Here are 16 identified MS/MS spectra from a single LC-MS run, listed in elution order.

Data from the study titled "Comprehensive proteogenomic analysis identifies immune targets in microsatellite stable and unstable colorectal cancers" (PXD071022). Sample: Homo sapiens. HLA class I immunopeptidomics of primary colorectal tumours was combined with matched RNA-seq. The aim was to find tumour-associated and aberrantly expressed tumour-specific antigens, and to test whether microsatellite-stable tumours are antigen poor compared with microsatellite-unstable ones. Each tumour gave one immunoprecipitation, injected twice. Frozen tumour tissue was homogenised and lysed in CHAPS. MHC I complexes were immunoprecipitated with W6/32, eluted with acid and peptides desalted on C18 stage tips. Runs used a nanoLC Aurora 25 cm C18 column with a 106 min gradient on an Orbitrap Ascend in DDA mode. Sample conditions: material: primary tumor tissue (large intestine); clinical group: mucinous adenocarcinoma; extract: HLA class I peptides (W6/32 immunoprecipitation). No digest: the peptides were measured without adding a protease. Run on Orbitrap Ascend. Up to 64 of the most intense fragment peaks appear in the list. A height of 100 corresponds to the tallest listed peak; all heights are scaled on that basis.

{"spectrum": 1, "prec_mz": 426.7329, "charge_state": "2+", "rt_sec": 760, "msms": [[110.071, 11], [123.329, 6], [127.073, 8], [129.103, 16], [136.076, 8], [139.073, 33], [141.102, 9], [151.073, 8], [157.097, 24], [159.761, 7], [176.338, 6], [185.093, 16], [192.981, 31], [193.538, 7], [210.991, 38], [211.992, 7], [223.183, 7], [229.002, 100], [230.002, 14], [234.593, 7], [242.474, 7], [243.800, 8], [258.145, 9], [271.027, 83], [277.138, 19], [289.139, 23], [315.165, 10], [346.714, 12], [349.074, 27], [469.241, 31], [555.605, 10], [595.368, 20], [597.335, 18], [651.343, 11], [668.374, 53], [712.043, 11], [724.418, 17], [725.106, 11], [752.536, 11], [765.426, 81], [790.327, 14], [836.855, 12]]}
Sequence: SPAKPGPQA (99%)
Precursor error: +1.3 ppm
Marked peaks: 157.097 = a2, 185.093 = b2, 315.165 = y3, 469.241 = y5, 597.335 = y6, 651.343 = y7-NH3, 668.374 = y7, 765.426 = y8

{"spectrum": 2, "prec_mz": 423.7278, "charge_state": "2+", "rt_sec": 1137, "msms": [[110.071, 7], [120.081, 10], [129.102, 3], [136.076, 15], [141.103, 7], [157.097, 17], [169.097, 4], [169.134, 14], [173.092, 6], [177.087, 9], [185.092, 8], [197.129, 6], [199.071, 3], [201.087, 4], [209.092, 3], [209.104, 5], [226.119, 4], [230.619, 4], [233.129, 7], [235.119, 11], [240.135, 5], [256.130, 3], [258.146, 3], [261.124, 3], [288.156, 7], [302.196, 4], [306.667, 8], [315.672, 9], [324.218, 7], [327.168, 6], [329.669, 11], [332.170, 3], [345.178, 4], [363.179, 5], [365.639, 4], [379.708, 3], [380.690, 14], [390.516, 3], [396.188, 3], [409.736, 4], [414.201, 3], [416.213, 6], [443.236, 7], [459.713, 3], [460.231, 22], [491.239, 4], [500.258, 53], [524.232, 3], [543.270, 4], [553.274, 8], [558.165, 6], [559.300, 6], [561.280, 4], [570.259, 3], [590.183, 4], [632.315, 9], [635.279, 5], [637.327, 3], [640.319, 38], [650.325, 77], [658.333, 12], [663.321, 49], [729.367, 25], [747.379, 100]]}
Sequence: VPPHAGPTA (99%)
Precursor error: +1.8 ppm
Marked peaks: 110.071 = immonium H, 169.134 = a2, 173.092 = y2-H2O, 197.129 = b2, 226.119 = internal AGP, 256.130 = internal GPT, 288.156 = y3, 327.168 = y4-H2O, 332.170 = internal PPH, 345.178 = y4, 363.179 = internal PHAG, 416.213 = y5, 460.231 = internal PPHAG, 553.274 = y6, 559.300 = b6, 561.280 = internal PHAGPT, 632.315 = y7-H2O, 650.325 = y7, 729.367 = y8-H2O, 747.379 = y8

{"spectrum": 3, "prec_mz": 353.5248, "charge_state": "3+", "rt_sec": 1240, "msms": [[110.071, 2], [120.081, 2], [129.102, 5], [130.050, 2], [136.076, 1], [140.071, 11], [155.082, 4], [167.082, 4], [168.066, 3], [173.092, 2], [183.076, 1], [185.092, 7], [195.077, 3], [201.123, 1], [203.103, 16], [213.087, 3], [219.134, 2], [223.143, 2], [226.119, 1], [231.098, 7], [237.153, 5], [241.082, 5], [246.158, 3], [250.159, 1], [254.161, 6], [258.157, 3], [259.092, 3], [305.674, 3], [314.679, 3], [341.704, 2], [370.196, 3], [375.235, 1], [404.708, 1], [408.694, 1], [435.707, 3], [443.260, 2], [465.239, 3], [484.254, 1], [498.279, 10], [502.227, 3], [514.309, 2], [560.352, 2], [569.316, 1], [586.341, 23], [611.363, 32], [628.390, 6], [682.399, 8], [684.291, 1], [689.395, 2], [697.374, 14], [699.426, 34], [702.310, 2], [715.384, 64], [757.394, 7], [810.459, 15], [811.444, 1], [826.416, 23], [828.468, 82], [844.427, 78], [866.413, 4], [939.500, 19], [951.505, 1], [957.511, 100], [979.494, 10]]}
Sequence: TEEAPRRSI (99%)
Precursor error: +0.9 ppm
Marked peaks: 201.123 = y2-H2O, 203.103 = a2, 213.087 = b2-H2O, 219.134 = y2, 231.098 = b2, 241.082 = internal EE-H2O, 254.161 = internal PR, 259.092 = internal EE, 341.704 = y6-NH3++, 375.235 = y3, 514.309 = y4-NH3, 611.363 = y5-NH3, 628.390 = y5, 682.399 = y6-NH3, 699.426 = y6, 810.459 = y7-H2O, 811.444 = y7-NH3, 828.468 = y7, 939.500 = y8-H2O, 957.511 = y8

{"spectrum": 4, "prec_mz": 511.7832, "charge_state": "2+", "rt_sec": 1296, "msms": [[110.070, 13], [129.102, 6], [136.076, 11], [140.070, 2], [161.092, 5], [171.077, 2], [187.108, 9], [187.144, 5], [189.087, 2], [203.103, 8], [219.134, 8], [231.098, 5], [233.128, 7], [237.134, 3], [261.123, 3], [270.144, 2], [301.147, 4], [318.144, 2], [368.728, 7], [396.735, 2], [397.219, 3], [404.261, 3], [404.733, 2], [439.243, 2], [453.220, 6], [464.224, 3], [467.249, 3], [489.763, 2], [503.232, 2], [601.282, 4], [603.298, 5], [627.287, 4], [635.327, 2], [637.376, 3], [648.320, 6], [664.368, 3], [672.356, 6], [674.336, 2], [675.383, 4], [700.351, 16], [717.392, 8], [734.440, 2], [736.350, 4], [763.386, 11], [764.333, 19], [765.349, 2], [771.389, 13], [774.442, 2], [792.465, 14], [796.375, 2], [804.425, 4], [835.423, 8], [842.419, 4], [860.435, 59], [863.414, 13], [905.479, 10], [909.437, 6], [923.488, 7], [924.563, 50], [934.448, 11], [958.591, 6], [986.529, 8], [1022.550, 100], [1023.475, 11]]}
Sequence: TEKKMVSTV (90%)
Precursor error: +4.0 ppm
Marked peaks: 203.103 = a2, 219.134 = y2, 231.098 = b2, 396.735 = y7++, 664.368 = y6, 717.392 = b6, 774.442 = y7-H2O, 792.465 = y7, 804.425 = b7, 905.479 = b8, 1022.550 = precursor

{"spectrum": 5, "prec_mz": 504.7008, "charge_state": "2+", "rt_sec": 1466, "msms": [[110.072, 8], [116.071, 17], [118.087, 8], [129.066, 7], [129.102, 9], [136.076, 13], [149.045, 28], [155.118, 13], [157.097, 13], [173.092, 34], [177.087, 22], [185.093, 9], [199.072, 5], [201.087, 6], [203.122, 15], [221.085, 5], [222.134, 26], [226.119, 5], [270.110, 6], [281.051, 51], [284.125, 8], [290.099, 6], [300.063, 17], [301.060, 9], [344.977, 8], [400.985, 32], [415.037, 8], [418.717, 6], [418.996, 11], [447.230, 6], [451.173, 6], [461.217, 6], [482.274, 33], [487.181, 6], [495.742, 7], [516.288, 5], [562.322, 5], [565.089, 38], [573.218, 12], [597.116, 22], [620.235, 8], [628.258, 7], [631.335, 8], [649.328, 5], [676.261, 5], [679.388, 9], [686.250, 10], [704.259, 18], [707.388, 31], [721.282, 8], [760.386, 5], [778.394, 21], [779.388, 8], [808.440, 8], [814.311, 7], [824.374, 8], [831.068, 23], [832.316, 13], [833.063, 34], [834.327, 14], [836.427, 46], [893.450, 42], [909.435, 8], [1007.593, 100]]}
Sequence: SPSEDGMQSA (90%)
Precursor error: +0.5 ppm
Marked peaks: 157.097 = a2, 177.087 = y2, 185.093 = b2, 573.218 = b6, 676.261 = a7, 686.250 = b7-H2O, 704.259 = b7, 814.311 = b8-H2O, 832.316 = b8

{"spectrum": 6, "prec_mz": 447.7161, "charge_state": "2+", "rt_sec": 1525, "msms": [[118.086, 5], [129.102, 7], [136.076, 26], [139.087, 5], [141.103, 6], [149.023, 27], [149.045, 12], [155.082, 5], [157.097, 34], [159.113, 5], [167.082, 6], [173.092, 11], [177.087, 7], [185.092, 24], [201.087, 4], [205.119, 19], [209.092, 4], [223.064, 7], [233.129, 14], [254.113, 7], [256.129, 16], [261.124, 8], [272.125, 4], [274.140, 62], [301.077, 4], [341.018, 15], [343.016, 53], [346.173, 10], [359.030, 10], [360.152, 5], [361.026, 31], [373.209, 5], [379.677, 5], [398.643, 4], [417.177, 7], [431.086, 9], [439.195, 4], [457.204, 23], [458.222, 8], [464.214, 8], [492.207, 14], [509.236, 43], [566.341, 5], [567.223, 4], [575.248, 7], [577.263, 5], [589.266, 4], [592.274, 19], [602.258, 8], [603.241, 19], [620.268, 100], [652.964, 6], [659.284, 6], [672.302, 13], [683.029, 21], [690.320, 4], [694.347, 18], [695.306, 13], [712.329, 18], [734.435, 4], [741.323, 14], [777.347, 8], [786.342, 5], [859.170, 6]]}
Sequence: AEKEMTSV (90%)
Precursor error: +1.4 ppm
Marked peaks: 118.086 = y1, 173.092 = a2, 201.087 = b2, 205.119 = y2, 458.222 = b4, 589.266 = b5, 672.302 = b6-H2O, 690.320 = b6, 694.347 = y6, 777.347 = b7

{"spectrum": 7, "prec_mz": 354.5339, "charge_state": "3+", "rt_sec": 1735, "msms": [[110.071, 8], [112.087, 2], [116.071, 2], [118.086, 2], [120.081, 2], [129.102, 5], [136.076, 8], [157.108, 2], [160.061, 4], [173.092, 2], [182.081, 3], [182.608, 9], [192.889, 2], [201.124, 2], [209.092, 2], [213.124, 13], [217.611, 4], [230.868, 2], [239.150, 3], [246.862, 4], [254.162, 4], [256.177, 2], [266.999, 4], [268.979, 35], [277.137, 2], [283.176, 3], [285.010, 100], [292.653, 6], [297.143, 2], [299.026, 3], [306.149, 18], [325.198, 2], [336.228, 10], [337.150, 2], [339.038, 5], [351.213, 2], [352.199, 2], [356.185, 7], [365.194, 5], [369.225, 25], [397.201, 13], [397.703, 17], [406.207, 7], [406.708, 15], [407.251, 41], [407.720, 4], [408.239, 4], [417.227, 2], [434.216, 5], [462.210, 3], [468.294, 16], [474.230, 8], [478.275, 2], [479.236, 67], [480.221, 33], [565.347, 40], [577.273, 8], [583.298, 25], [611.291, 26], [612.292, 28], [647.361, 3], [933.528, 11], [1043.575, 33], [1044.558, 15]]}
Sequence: QPRDPVRPP (99%)
Precursor error: +2.0 ppm
Marked peaks: 112.087 = immonium R-NH3, 116.071 = y1, 182.608 = b3-H2O++, 209.092 = b2-NH3, 213.124 = y2, 283.176 = y5++, 351.213 = y3-H2O, 352.199 = y3-NH3, 365.194 = b3-NH3, 369.225 = y3, 468.294 = y4, 479.236 = b4-H2O, 480.221 = b4-NH3, 565.347 = y5, 577.273 = b5-NH3, 933.528 = y8

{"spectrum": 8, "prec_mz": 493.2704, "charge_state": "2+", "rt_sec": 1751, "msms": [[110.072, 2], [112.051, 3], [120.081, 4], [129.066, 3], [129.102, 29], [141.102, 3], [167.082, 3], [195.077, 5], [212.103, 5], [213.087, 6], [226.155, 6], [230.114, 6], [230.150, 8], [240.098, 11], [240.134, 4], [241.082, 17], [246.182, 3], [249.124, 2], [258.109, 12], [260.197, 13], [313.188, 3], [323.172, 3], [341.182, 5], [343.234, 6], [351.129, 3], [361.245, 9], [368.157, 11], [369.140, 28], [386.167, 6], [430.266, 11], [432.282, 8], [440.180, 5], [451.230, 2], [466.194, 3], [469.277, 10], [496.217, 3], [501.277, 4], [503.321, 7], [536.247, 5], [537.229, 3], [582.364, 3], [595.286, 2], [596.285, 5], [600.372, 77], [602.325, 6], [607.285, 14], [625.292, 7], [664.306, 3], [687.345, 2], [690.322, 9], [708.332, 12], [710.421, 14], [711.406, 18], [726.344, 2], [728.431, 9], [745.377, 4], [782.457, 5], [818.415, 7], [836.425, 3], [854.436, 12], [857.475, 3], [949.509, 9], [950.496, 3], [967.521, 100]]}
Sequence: QEQPAATKI (99%)
Precursor error: +2.3 ppm
Marked peaks: 230.114 = a2, 230.150 = internal TK, 240.098 = b2-H2O, 240.134 = internal PAA, 241.082 = b2-NH3, 258.109 = b2, 260.197 = y2, 341.182 = internal PAAT, 343.234 = y3-H2O, 361.245 = y3, 368.157 = b3-H2O, 369.140 = b3-NH3, 386.167 = b3, 432.282 = y4, 466.194 = b4-NH3, 469.277 = internal PAATK, 503.321 = y5, 536.247 = b5-H2O, 537.229 = b5-NH3, 582.364 = y6-H2O, 600.372 = y6, 607.285 = b6-H2O, 625.292 = b6, 708.332 = b7-H2O, 710.421 = y7-H2O, 711.406 = y7-NH3, 726.344 = b7, 728.431 = y7, 836.425 = b8-H2O, 854.436 = b8, 857.475 = y8

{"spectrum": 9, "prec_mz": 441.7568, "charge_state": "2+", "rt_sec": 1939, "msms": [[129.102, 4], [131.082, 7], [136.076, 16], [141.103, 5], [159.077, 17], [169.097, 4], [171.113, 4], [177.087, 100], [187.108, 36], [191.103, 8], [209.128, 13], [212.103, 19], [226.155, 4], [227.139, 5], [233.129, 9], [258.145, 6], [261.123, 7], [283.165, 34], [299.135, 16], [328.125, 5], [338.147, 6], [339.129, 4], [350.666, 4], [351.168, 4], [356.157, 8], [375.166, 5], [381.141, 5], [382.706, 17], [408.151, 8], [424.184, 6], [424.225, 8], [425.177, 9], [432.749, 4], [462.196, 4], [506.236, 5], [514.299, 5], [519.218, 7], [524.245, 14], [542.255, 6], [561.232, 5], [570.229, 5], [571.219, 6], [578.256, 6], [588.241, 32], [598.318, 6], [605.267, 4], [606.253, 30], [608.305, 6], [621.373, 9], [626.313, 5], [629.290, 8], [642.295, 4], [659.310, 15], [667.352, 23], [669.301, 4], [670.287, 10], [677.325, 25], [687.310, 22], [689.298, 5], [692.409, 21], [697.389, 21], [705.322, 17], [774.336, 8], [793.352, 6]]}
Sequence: KPAGPLGATA (90%)
Precursor error: +2.2 ppm
Marked peaks: 191.103 = y2, 209.128 = b2-NH3, 226.155 = b2, 432.749 = precursor-H2O++, 621.373 = b7, 692.409 = b8

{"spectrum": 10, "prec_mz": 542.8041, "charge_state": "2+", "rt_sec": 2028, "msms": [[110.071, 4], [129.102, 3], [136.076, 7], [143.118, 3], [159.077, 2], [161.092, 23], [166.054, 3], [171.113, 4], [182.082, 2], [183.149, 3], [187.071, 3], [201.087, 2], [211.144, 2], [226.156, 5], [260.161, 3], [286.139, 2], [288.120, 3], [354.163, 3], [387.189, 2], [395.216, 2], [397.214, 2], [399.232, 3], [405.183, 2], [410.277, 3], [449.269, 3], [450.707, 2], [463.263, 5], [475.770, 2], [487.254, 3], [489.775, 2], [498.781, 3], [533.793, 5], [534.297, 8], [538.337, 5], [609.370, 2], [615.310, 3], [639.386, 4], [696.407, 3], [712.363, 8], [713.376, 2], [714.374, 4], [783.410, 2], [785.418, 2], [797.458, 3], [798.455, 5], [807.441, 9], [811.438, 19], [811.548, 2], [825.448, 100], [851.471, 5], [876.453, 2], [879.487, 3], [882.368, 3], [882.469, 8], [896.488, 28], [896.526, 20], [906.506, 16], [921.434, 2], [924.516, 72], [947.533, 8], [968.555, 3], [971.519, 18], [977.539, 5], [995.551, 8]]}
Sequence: LPKAQTGEVAA (99%)
Precursor error: +1.1 ppm
Marked peaks: 143.118 = internal VA-CO, 159.077 = internal TG, 161.092 = y2, 171.113 = internal VA, 183.149 = a2, 187.071 = internal GE, 211.144 = b2, 226.156 = internal PK, 260.161 = y3, 286.139 = internal GEV, 288.120 = internal TGE, 387.189 = internal TGEV, 410.277 = b4, 533.793 = precursor-H2O++, 534.297 = precursor-NH3++, 538.337 = b5, 639.386 = b6, 696.407 = b7, 797.458 = a8, 807.441 = b8-H2O, 825.448 = b8, 896.526 = a9, 906.506 = b9-H2O, 924.516 = b9, 971.519 = y10, 977.539 = b10-H2O, 995.551 = b10

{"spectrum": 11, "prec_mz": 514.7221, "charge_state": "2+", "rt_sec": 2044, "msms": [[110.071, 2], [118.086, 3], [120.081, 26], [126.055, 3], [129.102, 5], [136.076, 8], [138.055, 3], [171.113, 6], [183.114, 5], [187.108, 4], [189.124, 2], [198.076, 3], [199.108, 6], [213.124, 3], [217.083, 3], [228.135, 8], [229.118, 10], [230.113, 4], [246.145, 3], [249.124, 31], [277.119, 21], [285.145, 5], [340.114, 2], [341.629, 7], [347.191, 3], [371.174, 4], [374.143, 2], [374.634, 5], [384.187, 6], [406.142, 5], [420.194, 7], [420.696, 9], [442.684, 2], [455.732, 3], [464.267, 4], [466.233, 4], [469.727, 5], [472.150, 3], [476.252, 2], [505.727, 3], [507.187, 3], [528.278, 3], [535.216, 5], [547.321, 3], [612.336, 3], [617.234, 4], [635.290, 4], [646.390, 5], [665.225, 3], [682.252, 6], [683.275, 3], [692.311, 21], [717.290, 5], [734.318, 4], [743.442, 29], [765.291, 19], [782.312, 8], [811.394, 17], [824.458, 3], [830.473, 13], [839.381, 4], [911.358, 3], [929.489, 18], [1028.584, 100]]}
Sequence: FESGNM[Oxidation]TQV (99%)
Precursor error: +1.5 ppm
Marked peaks: 118.086 = y1, 120.081 = immonium F, 228.135 = y2-H2O, 229.118 = y2-NH3, 246.145 = y2, 249.124 = a2, 277.119 = b2, 347.191 = y3, 406.142 = internal SGNM[Oxidation], 535.216 = b5, 665.225 = b6-NH3, 682.252 = b6, 734.318 = y7-H2O, 765.291 = b7-H2O, 911.358 = b8

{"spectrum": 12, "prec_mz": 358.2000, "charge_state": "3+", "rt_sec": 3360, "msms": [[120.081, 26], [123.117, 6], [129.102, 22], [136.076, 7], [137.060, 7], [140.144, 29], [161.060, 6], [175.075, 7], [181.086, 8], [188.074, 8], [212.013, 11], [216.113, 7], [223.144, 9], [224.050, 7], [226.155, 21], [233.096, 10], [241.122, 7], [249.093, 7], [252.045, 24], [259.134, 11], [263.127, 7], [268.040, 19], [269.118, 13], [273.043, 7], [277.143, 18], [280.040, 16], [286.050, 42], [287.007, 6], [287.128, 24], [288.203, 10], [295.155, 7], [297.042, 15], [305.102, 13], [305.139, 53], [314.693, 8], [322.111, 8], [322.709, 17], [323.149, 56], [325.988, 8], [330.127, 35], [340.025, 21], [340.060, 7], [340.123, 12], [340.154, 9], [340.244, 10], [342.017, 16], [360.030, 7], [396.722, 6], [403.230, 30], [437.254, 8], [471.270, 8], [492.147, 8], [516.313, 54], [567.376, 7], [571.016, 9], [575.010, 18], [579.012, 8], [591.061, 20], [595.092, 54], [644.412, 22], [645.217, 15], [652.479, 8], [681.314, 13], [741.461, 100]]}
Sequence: MEAPKIDRI (99%)
Precursor error: +3.3 ppm
Marked peaks: 233.096 = a2, 288.203 = y2, 322.709 = y5++, 403.230 = y3, 471.270 = y8++, 516.313 = y4, 644.412 = y5, 741.461 = y6

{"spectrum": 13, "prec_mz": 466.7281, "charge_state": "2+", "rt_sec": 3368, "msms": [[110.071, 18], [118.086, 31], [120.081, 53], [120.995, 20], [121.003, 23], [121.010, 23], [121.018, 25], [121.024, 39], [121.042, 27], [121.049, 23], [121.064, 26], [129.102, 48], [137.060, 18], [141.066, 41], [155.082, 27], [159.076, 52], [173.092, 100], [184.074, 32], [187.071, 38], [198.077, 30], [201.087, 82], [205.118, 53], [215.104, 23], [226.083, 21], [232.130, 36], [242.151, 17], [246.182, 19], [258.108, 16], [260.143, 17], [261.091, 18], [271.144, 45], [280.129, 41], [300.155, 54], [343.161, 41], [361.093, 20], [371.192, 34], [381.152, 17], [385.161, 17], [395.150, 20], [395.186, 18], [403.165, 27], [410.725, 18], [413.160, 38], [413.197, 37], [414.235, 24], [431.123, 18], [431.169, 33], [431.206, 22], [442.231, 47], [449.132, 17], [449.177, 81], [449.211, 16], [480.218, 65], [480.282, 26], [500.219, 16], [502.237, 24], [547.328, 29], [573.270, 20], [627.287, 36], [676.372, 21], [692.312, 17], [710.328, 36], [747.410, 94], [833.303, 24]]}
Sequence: HENVFTSV (90%)
Precursor error: +1.8 ppm
Marked peaks: 110.071 = immonium H, 118.086 = y1, 120.081 = immonium F, 205.118 = y2, 381.152 = b3, 480.218 = b4, 627.287 = b5, 710.328 = b6-H2O
Likely co-fragmented peptide: GEAEGLMKV (2+, m/z 467.24): 187.071 = b2, 246.182 = y2, 258.108 = b3, 547.328 = y5, 676.372 = y6, 747.410 = y7

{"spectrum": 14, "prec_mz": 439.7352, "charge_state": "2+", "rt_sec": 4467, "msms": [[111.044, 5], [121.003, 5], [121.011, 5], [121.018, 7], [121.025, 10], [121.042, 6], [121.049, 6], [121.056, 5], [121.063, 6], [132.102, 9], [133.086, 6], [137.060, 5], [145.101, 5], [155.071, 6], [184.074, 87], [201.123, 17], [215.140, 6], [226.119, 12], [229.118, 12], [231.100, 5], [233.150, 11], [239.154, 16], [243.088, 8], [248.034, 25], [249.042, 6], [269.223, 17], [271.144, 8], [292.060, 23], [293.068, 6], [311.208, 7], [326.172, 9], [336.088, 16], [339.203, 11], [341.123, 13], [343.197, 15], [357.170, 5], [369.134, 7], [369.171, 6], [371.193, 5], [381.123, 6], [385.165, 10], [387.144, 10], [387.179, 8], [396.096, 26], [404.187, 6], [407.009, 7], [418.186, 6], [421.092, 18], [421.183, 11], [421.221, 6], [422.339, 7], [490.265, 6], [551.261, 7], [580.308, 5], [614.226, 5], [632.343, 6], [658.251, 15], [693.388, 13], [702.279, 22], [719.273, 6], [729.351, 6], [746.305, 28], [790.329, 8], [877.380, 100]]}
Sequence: VEAAFQTI (90%)
Precursor error: +1.5 ppm
Marked peaks: 132.102 = y1, 201.123 = a2, 215.140 = y2-H2O, 229.118 = b2, 233.150 = y2, 343.197 = y3-H2O, 371.193 = b4, 490.265 = y4-H2O, 632.343 = y6-H2O, 729.351 = b7-H2O

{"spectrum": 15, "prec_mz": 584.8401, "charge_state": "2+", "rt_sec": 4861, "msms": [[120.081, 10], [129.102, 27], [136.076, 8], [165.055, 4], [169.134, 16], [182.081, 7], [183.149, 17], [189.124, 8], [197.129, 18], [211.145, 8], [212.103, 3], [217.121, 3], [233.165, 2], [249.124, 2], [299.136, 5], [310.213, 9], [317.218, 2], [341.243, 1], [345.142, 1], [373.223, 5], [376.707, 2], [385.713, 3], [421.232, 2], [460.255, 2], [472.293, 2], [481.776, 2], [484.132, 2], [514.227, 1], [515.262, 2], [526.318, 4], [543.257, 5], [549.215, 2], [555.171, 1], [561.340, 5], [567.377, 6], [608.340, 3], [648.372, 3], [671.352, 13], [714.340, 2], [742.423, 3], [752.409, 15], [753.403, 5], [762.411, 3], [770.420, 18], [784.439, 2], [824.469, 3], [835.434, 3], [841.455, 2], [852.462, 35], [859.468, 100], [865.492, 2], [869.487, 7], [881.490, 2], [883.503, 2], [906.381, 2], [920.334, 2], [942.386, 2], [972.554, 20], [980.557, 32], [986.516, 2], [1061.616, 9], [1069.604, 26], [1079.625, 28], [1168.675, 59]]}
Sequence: VPIPNSPFKVA (99%)
Precursor error: +0.4 ppm
Marked peaks: 120.081 = immonium F, 169.134 = a2, 183.149 = internal PI-CO, 189.124 = y2, 197.129 = b2, 211.145 = internal PI, 212.103 = internal PN, 299.136 = internal PNS, 310.213 = b3, 317.218 = y3, 373.223 = internal PFK, 421.232 = y8-H2O++, 460.255 = internal SPFK, 472.293 = internal PFKV, 481.776 = b9-H2O++, 543.257 = internal PNSPF, 561.340 = y5, 608.340 = b6, 648.372 = y6, 671.352 = internal PNSPFK, 762.411 = y7, 824.469 = a8, 835.434 = b8-NH3, 841.455 = y8-H2O, 852.462 = b8, 859.468 = y8, 972.554 = y9, 980.557 = b9, 1061.616 = b10-H2O, 1069.604 = y10, 1079.625 = b10, 1168.675 = precursor

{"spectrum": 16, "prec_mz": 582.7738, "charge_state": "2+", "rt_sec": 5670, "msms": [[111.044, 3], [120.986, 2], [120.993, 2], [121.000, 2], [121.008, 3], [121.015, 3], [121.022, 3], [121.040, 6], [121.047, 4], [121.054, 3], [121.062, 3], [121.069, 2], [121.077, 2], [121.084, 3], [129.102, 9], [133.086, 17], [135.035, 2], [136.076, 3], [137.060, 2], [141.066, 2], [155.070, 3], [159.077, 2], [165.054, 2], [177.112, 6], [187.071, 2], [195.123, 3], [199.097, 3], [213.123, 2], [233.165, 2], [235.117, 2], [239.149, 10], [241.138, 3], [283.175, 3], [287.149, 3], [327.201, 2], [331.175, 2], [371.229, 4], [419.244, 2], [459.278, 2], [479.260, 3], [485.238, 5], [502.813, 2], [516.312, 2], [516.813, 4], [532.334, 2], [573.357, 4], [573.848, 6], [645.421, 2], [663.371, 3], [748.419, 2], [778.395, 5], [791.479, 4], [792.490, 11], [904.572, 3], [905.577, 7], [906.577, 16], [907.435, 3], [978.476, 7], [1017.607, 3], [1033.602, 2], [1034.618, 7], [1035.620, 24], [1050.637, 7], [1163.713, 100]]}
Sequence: GEAEDMLMRI (90%)
Precursor error: +1.3 ppm
Marked peaks: 159.077 = a2, 187.071 = b2, 419.244 = y3, 663.371 = y5, 778.395 = y6, 907.435 = y7, 978.476 = y8